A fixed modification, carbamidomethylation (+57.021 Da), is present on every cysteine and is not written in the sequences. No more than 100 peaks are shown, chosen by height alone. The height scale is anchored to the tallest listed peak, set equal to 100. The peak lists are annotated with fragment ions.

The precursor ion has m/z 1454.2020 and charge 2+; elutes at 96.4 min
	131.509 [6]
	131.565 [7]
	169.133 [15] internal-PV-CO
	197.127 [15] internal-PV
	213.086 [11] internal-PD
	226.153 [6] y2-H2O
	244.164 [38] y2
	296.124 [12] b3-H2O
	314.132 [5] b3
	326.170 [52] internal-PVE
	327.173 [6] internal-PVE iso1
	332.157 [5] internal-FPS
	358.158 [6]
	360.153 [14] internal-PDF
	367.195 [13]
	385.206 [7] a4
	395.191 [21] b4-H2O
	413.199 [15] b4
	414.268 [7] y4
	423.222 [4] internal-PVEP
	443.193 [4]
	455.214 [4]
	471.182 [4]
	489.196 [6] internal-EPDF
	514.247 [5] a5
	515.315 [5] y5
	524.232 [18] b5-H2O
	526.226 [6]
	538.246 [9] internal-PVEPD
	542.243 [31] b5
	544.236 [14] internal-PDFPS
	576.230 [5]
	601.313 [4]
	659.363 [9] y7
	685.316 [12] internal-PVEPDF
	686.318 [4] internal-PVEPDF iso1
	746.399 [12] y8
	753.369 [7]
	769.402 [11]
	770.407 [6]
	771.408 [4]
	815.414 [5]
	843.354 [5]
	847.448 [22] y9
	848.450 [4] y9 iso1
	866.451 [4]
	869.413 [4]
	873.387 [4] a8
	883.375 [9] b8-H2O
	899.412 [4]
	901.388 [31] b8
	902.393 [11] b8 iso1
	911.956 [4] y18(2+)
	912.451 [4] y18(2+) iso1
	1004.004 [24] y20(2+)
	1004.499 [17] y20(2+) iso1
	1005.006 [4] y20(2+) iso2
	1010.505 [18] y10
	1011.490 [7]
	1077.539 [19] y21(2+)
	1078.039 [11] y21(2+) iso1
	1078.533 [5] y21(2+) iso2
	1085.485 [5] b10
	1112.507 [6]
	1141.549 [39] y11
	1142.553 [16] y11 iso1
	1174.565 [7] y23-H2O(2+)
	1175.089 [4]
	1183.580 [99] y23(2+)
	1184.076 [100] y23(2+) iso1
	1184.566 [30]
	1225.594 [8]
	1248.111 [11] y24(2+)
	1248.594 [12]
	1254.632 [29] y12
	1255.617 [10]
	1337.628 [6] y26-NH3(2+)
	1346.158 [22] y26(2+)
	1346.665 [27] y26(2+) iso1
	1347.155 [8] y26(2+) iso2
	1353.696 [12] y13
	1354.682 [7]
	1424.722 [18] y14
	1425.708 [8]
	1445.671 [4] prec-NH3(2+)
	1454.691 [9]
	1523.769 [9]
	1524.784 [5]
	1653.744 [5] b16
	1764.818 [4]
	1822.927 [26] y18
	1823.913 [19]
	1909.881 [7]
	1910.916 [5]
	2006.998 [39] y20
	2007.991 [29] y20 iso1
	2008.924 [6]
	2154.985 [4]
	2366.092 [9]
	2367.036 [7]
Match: ESPVEPDFPSPSDVAVIMYTSGSTGLPK
Match confidence: 99%
Could also be: n/a
Mods: none
Chemical formula: C129H199N29O45S
Calculated monoisotopic mass: 2906.3896 Da
Precursor mass error: -0.0 ppm
Share of listed intensity explained: 79%
Bonds covered: 18 of 27
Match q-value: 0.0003
Neutral mass: 2906.389 Da
Order not fixed by the main ion series: E1-S2, P6-D7, P9-S10, P11-V14, G22-S23, G25-L26, P27-K28

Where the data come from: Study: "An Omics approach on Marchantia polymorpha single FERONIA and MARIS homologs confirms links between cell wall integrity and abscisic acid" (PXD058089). The biological source of the sample is Marchantia polymorpha. Sample conditions: run type: fraction series; material: thallus with rhizoids; pooled conditions: Tak-1, Tak-2, Mpfer-1, Mpmri-1; extract: strong cation exchange fractionation; fraction: SCX fraction 5. enzyme=trypsin. Tandem mass spectra were obtained on Q Exactive Plus by means of HCD fragmentation.